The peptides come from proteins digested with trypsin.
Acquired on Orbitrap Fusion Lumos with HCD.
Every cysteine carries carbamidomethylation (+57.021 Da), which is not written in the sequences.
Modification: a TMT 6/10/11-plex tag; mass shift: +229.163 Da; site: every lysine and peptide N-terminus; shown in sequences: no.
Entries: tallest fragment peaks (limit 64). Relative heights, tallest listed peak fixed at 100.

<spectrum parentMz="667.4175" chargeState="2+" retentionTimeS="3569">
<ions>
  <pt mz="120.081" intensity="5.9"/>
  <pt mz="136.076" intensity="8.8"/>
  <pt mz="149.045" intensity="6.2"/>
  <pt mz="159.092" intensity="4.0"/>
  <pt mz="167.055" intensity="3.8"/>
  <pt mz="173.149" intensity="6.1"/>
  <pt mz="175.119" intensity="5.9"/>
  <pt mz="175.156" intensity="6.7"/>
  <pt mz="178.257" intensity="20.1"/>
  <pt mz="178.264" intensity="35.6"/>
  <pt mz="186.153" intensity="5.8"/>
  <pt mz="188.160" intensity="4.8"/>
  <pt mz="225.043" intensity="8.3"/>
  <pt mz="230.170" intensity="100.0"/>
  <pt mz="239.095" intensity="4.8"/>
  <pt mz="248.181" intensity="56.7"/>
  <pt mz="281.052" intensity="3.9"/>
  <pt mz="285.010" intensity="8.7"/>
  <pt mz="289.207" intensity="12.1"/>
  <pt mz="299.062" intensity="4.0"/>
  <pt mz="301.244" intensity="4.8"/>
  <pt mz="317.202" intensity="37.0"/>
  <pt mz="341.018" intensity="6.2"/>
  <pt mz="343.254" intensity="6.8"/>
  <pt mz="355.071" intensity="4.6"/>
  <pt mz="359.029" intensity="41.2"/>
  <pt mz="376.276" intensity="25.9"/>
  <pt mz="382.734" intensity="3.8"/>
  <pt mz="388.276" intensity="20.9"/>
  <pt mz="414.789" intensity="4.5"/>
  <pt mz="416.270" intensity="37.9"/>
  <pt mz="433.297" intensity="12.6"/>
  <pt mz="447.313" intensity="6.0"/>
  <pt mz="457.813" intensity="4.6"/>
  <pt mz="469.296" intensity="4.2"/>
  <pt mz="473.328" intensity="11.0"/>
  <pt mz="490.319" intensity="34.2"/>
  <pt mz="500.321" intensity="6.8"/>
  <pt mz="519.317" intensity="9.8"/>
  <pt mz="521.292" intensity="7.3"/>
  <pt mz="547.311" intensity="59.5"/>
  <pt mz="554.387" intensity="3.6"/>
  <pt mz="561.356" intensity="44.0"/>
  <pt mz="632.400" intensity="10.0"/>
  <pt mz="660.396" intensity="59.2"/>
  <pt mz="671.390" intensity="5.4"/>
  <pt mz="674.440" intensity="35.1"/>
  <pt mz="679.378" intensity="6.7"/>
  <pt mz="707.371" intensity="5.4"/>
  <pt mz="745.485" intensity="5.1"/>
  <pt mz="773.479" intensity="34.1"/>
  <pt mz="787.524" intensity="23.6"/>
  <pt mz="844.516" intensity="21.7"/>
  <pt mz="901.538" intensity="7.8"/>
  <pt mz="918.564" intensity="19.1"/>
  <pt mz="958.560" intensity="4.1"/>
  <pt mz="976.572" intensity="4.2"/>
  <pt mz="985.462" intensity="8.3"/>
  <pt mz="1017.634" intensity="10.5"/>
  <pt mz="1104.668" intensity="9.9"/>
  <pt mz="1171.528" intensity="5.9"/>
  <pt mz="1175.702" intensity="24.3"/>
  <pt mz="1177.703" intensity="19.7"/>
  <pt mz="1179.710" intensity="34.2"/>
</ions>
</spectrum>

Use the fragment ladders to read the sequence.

Precursor m/z = 667.4175, charge = 2+, neutral mass = 1332.820 Da.

Reading from the C-terminal end, the y series starts at water plus a proton (19.018):
y1 376.276: +357.258 = K(+229.16)
y2 433.297: +57.021 = G
y3 490.319: +57.022 = G
y4 561.356: +71.037 = A
y5 674.440: +113.084 = L/I
y6 787.524: +113.084 = L/I
y7 918.564: +131.040 = M
y8 1017.634: +99.070 = V
Step from the last y ion to MH+: 316.19 = S with the terminal +229.16

b series, N-terminal end first, starting from the mass of a proton (1.007):
b1 317.202: +316.195 = S with the terminal +229.16
b2 416.270: +99.068 = V
b3 547.311: +131.041 = M
b4 660.396: +113.085 = L/I
b5 773.479: +113.083 = L/I
b6 844.516: +71.037 = A
b7 901.538: +57.022 = G
b8 958.560: +57.022 = G
Last b -> MH+ - H2O (whole peptide): 357.26 = K(+229.16)

Matched to SVMLLAGGK, 1332.820 Da calc. Caveat: nothing in these steps tells L from I.

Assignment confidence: 0.99
Annotated peaks:
y1 376.276
y2 433.297
y3 490.319
y4 561.356
y5 674.440
y6 787.524
y7 918.564
y8 1017.634
b1 317.202
b2 416.270
b3 547.311
b4 660.396
b5 773.479
b6 844.516
b7 901.538
b8 958.560
a1 289.207
a2 388.276
a3 519.317
a4 632.400
a5 745.485
tag ion 230.170